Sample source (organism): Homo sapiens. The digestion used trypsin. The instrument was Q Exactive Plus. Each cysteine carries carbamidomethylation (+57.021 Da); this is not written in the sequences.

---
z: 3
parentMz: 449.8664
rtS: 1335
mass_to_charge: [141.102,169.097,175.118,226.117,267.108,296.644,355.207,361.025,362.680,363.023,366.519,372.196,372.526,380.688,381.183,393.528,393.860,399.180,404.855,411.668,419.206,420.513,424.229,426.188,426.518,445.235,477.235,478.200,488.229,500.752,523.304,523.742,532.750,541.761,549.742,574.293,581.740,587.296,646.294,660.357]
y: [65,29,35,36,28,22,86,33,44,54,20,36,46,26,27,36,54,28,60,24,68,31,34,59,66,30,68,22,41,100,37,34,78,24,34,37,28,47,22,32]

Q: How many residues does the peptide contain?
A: The peptide is 11 residues long.

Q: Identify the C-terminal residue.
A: It is arginine (R).

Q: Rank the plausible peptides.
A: {"APQTQHVS[+79.9663]PM[+15.9949]R": "probable"}

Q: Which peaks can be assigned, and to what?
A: {"y3-CH4SO": 355.207, "y3": 419.206, "y8-H3PO4++": 477.235, "y10+++ M+1": 426.518, "a2": 141.102, "y10+++": 426.188, "y5-H3PO4": 587.296, "y6-H3PO4++": 362.680, "y4-H3PO4": 488.229, "y1": 175.118, "b2": 169.097, "y9-NH3++": 581.740, "b4-NH3": 381.183, "y6++": 411.668, "b6-NH3": 646.294}